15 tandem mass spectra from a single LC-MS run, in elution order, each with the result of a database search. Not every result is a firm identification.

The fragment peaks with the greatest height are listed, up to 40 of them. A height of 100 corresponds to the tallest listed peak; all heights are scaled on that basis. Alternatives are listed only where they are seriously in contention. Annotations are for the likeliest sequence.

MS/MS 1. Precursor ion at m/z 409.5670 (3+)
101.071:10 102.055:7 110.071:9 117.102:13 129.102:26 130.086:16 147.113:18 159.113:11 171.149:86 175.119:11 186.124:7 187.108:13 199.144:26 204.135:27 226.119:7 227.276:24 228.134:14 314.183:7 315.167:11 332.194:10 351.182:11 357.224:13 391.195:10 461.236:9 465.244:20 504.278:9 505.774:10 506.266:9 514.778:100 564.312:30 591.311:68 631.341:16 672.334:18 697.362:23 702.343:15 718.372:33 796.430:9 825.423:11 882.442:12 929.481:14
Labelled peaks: y10^2 = 514.778; a2 = 171.149; y11^2 = 564.312; y2 = 204.135; b2 = 199.144; y1-18 = 129.102; y9^2 = 465.244; y1 = 147.113; y7 = 672.334; y1-17 = 130.086; y9 = 929.481; y2-17 = 187.108; internal VTR = 357.224; y3-17 = 315.167; y3 = 332.194; imm Q = 101.071; y10-18^2 = 505.774; y4 = 461.236; y10-17^2 = 506.266; y3-18 = 314.183; y2-18 = 186.124; imm E = 102.055
ID: VVVTRPGGEQGK
Probability correct: 99%
Backbone bonds with an ion: 8 of 11

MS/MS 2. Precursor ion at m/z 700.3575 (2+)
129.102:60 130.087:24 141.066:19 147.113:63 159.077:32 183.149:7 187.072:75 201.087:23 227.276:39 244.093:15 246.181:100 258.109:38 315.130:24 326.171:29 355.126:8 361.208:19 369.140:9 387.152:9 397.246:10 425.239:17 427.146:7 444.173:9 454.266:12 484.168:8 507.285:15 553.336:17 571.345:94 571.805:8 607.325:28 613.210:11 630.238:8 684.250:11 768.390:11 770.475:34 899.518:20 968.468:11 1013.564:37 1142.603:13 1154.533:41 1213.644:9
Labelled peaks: y2 = 246.181; y5 = 571.345; b2 = 187.072; y1 = 147.113; y1-18 = 129.102; b11 = 1154.533; b3 = 258.109; y9 = 1013.564; y7 = 770.475; a2 = 159.077; internal PID = 326.171; y11^2 = 607.325; y1-17 = 130.087; internal AEN = 315.130; internal EA = 201.087; y8 = 899.518; y3 = 361.208; internal PIDV = 425.239; y5-18 = 553.336; internal EN = 244.093; y9^2 = 507.285; y10 = 1142.603; internal KPID = 454.266; b6-17 = 613.210; b7-17 = 684.250; b4 = 387.152; internal EAEN = 444.173; b4-18 = 369.140; y11 = 1213.644; y10^2 = 571.805; b6 = 630.238; b5-17 = 484.168
ID: GEAENEAKPIDVK
Probability correct: 99%
Backbone bonds with an ion: 9 of 12

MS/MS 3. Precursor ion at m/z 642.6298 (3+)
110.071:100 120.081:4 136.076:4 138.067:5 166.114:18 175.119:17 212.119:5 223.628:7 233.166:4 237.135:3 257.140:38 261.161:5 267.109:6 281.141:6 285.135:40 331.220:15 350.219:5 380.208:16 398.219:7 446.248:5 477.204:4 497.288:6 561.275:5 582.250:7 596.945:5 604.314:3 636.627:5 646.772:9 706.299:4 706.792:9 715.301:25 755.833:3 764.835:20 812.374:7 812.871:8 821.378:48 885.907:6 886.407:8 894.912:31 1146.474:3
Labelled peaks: imm H = 110.071; y13^2 = 821.378; b2 = 285.135; a2 = 257.140; y14^2 = 894.912; y11^2 = 715.301; y12^2 = 764.835; y2^2 = 166.114; y1 = 175.119; b3-18 = 380.208; y2 = 331.220; y10^2 = 646.772; y11-17^2 = 706.792; y13-17^2 = 812.871; y14-17^2 = 886.407; y3^2 = 223.628; b3 = 398.219; y9^2 = 582.250; y13-18^2 = 812.374; internal HE = 267.109; b4 = 497.288; y14-18^2 = 885.907; y4^2 = 281.141; prec-18^3 = 636.627; y3 = 446.248; internal LVH = 350.219; internal FL = 261.161; y4 = 561.275; y14^3 = 596.945; y11-18^2 = 706.299; internal FL-28 = 233.166; imm F = 120.081; y9-17 = 1146.474; y12-18^2 = 755.833; internal VH = 237.135
ID: HFLVHETQEEDDDRR
Probability correct: 99%
Backbone bonds with an ion: 10 of 14

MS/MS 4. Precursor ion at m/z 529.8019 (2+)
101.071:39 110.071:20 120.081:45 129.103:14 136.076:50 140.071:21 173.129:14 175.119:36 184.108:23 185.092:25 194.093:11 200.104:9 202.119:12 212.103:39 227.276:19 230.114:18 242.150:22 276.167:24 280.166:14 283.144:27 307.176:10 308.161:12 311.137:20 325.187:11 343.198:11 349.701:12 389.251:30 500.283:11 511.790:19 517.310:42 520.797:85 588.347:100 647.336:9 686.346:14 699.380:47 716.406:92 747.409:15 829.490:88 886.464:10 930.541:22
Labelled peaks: y5 = 588.347; y6 = 716.406; y7 = 829.490; prec-18^2 = 520.797; y6-17 = 699.380; y4 = 517.310; a1 = 101.071; b2-18 = 212.103; y1 = 175.119; y3 = 389.251; y2 = 276.167; y8 = 930.541; internal LQ = 242.150; b2 = 230.114; a2 = 202.119; y6-18^2 = 349.701; b3 = 343.198; b3-18 = 325.187; y4-17 = 500.283; internal QA = 200.104
ID: QTLQAQLTR
Probability correct: 99%
Backbone bonds with an ion: 8 of 8

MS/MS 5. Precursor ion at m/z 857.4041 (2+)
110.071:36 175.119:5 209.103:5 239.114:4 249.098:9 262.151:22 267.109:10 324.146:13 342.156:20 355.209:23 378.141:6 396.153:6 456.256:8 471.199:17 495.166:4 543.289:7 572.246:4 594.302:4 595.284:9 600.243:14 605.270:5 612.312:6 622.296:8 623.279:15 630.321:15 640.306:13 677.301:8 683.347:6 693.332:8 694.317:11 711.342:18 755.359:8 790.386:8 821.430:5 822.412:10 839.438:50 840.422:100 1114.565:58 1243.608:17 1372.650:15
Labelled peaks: y9 = 1114.565; imm H = 110.071; y2 = 262.151; b3 = 342.156; y10 = 1243.608; b4 = 471.199; y11 = 1372.650; b5 = 600.243; b3-18 = 324.146; internal HE = 267.109; internal HE-18 = 249.098; y12^2 = 755.359; y5 = 677.301; y6 = 790.386; internal HEE-18 = 378.141; internal HEE = 396.153; y1 = 175.119; a5 = 572.246; internal HE-28 = 239.114
ID: GFHEEPQVLHYDSR
Probability correct: 99%
Backbone bonds with an ion: 8 of 13

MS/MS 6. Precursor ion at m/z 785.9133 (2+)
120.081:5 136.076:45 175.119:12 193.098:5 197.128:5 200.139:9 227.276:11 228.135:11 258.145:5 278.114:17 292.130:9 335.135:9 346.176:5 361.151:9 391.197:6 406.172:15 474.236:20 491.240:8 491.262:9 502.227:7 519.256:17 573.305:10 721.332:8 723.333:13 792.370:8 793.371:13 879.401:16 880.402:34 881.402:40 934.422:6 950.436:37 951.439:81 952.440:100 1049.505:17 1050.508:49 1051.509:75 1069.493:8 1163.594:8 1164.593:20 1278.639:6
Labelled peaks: b9 = 1069.493; b11-17 = 1278.639; y2-18 = 258.145; imm F = 120.081
ID: LAFQHDEEVLIEK
Probability correct: 60%
Lower-ranked matches: KYRM(+15.99)LFQVENAR 5%; something unlisted 35%
Different peptides fit this precursor.
Looks chimeric with: AGYNLVASATEGQMR [z=2] - y1 = 175.119; b3 = 292.130; b4 = 406.172; y4 = 491.240; b5 = 519.256; y6 = 721.332; y7 = 792.370; y8 = 879.401; y9 = 950.436; y10 = 1049.505

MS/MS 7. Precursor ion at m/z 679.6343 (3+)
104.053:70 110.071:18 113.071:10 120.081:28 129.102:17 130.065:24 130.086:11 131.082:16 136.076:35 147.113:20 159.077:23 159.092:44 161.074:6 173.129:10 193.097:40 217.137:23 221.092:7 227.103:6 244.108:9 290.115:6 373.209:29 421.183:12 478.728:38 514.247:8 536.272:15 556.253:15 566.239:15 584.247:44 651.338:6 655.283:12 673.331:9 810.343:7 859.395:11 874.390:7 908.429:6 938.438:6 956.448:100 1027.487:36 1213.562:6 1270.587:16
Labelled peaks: y8 = 956.448; imm M = 104.053; imm W = 159.092; internal PGEHY = 584.247; y8^2 = 478.728; y9 = 1027.487; imm Y = 136.076; y3 = 373.209; imm F = 120.081; b2 = 159.077; y1 = 147.113; imm H = 110.071; y1-18 = 129.102; y11 = 1270.587; a2 = 131.082; y4 = 536.272; internal PGEH = 421.183; y1-17 = 130.086; y7 = 859.395; y5 = 673.331; internal GW = 244.108; y9^2 = 514.247; y16^2 = 874.390; y10 = 1213.562; b3 = 290.115; internal PE = 227.103; y8-18 = 938.438
ID: TGMGGFSEGWAPGEHYPEK
Probability correct: 99%
Backbone bonds with an ion: 11 of 18

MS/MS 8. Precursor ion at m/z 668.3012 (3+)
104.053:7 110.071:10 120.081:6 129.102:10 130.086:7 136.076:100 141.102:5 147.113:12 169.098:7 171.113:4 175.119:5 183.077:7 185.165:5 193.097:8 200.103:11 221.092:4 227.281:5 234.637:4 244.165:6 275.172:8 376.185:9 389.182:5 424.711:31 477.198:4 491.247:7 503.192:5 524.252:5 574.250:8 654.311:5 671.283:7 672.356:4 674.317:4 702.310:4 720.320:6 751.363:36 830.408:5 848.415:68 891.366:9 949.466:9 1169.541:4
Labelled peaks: imm Y = 136.076; y8 = 848.415; y7 = 751.363; y8^2 = 424.711; y1 = 147.113; b2 = 200.103; y1-18 = 129.102; b9 = 891.366; y7^2 = 376.185; y9 = 949.466; internal PPYTD = 574.250; internal YG-28 = 193.097; y3 = 275.172; internal PA = 169.098; imm M = 104.053; b7 = 671.283; b2-17 = 183.077; y1-17 = 130.086; y5 = 491.247; y6 = 654.311; b5 = 503.192; internal PA-28 = 141.102; y8-18 = 830.408; internal PAYG = 389.182; internal YG = 221.092; internal PYTD = 477.198; y11 = 1169.541
ID: AQGDMPAYGYTPPYTDGAK
Probability correct: 99%
Backbone bonds with an ion: 12 of 18

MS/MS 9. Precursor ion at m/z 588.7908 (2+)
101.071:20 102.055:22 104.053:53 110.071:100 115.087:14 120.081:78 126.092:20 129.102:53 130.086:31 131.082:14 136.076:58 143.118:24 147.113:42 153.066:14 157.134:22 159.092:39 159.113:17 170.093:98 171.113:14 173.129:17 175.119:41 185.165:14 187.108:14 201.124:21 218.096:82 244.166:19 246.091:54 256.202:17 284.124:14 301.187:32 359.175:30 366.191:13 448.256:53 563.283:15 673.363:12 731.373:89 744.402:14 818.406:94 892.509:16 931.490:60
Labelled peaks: y8 = 818.406; y7 = 731.373; a2 = 218.096; imm F = 120.081; y9 = 931.490; b2 = 246.091; y4 = 448.256; y1-18 = 129.102; imm M = 104.053; y1 = 147.113; y3 = 301.187; y1-17 = 130.086; b3 = 359.175; internal LS = 201.124; y2 = 244.166; internal LS-28 = 173.129; y5 = 563.283; internal PAD = 284.124; y7^2 = 366.191
ID: NMLSPADFGPK
Probability correct: 99%
Backbone bonds with an ion: 8 of 10

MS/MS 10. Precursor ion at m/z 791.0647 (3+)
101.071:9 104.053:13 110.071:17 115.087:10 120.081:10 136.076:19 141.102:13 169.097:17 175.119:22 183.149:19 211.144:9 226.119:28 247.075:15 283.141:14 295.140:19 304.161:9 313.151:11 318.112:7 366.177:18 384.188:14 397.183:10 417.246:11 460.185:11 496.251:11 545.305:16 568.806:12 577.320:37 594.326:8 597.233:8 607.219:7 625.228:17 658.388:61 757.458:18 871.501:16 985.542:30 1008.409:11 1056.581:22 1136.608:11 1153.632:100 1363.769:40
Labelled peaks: y10 = 1153.632; y5 = 658.388; y12 = 1363.769; y10^2 = 577.320; y8 = 985.542; internal PQ = 226.119; y1 = 175.119; y9 = 1056.581; internal PL-28 = 183.149; internal PQS-18 = 295.140; imm Y = 136.076; y6 = 757.458; b6 = 625.228; internal AP = 169.097; y4 = 545.305; y7 = 871.501; b2 = 247.075; internal PQSA = 384.188; internal PAN = 283.141; imm M = 104.053; internal AP-28 = 141.102; y10-17^2 = 568.806; internal PQS = 313.151; internal PANNV = 496.251; y3 = 417.246; b10 = 1008.409; y10-17 = 1136.608; internal PANN = 397.183; imm Q = 101.071; y2 = 304.161; internal PL = 211.144; internal PQSAPL = 594.326; a6 = 597.233; b3 = 318.112; b6-18 = 607.219
ID: MDASGYPQSAPLPANNVLQIER
Probability correct: 99%
Backbone bonds with an ion: 14 of 21

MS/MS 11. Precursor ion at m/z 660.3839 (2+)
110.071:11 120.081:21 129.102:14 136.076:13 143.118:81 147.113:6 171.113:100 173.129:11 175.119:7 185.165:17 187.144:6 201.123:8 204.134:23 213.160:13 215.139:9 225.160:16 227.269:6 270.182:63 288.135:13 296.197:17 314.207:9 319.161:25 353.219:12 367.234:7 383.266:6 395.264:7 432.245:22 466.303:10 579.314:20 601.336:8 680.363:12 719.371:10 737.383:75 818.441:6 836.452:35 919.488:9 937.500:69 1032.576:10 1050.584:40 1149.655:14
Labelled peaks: b2 = 171.113; a2 = 143.118; y7 = 737.383; y9 = 937.500; b3 = 270.182; y10 = 1050.584; y8 = 836.452; y3 = 319.161; y2 = 204.134; y4 = 432.245; imm F = 120.081; y5 = 579.314; internal VL-28 = 185.165; internal VLT-18 = 296.197; y1-18 = 129.102; y11 = 1149.655; internal VL = 213.160; y6 = 680.363; internal TV-28 = 173.129; y10-18 = 1032.576; b5-18 = 466.303; y7-18 = 719.371; internal LT = 215.139; y9-18 = 919.488; internal VLT = 314.207; internal TV = 201.123; b4 = 383.266; y1 = 147.113; y8-18 = 818.441; internal LT-28 = 187.144
ID: AVVLTVGTFLDGK
Probability correct: 99%
Backbone bonds with an ion: 11 of 12

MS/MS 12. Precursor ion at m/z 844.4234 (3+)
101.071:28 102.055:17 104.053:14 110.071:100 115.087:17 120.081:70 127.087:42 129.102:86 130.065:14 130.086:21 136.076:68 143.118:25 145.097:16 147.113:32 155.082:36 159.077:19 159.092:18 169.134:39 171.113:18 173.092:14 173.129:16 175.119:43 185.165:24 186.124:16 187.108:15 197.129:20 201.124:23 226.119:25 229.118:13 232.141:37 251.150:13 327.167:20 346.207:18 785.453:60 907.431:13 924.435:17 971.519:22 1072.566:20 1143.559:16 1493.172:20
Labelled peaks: y1-18 = 129.102; imm F = 120.081; y8 = 785.453; y1 = 147.113; imm Q = 101.071; a2 = 143.118; y10 = 971.519; y1-17 = 130.086; internal PQT = 327.167; y11 = 1072.566; b2 = 171.113; y3 = 346.207; imm E = 102.055; y22-18^2 = 1143.559; imm M = 104.053
ID: GLGSMIAVEFNDPQTGEPSAAIAQK
Probability correct: 90%
Backbone bonds with an ion: 6 of 24

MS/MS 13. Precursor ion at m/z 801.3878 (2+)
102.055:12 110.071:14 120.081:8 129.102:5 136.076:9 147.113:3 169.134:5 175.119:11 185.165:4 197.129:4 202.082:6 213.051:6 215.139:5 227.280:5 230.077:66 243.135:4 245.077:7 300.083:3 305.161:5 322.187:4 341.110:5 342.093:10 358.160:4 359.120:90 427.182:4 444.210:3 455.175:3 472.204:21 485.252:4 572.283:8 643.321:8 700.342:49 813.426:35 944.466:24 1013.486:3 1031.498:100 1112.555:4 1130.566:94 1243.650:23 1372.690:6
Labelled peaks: y9 = 1031.498; y10 = 1130.566; b3 = 359.120; b2 = 230.077; y6 = 700.342; y7 = 813.426; y8 = 944.466; y11 = 1243.650; b4 = 472.204; imm E = 102.055; y1 = 175.119; b3-17 = 342.093; imm Y = 136.076; y5 = 643.321; y4 = 572.283; imm F = 120.081; internal DE = 245.077; a2 = 202.082; y12 = 1372.690; b2-17 = 213.051; b3-18 = 341.110; internal EI-28 = 215.139; y2-17 = 305.161; y10-18 = 1112.555; y3 = 485.252; internal DEI = 358.160; internal EI = 243.135; y2 = 322.187; y9-18 = 1013.486; a4 = 444.210; b4-17 = 455.175
ID: NDEIVSMLGASYFR
Probability correct: 99%
Backbone bonds with an ion: 12 of 13

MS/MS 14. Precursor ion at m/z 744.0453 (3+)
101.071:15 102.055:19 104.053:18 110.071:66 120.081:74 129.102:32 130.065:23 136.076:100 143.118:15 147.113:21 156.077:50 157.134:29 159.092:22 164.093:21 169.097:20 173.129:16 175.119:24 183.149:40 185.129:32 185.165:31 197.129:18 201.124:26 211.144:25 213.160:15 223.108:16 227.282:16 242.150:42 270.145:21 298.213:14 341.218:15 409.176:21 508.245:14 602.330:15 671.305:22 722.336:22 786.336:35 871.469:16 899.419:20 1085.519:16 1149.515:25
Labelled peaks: imm Y = 136.076; imm F = 120.081; b3 = 242.150; internal PL-28 = 183.149; y6 = 786.336; y1-18 = 129.102; internal LV-28 = 185.165; internal LS = 201.124; internal PL = 211.144; y9 = 1149.515; y5 = 671.305; y12-17^2 = 722.336; y1 = 147.113; y3 = 409.176; internal PAT = 270.145; y7 = 899.419; internal PA = 169.097; imm M = 104.053; b9 = 871.469; internal LS-28 = 173.129; y9-64 = 1085.519; b6 = 602.330; a2 = 101.071; b4 = 341.218; internal LV = 213.160; y4 = 508.245
ID: AGLVFNPATPLSYLDYVM(+15.99)DK
Probability correct: 99%
Backbone bonds with an ion: 11 of 19

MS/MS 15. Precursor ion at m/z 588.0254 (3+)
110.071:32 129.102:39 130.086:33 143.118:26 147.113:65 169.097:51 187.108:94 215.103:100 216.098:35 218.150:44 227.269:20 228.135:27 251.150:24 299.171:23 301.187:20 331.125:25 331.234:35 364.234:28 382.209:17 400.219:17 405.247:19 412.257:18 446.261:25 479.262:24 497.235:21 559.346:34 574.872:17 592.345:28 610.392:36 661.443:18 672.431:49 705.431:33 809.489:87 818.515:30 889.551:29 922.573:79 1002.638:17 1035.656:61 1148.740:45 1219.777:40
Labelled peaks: b2 = 215.103; a2 = 187.108; y7 = 809.489; y8 = 922.573; y1 = 147.113; y9 = 1035.656; y6 = 672.431; y10 = 1148.740; y2 = 218.150; y11 = 1219.777; y1-18 = 129.102; y11^2 = 610.392; internal TGG = 216.098; y3 = 331.234; y5 = 559.346; y1-17 = 130.086; imm H = 110.071; internal LLH = 364.234; internal GGL = 228.135; y4 = 446.261; internal DTGG = 331.125; internal HLID = 479.262; internal LH = 251.150; internal GGLA = 299.171; y7^2 = 405.247; y10^2 = 574.872
ID: VDTGGLALLLHLIDLAK
Probability correct: 90%
Backbone bonds with an ion: 12 of 16

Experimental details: The protease used was trypsin. Fragmentation type: HCD.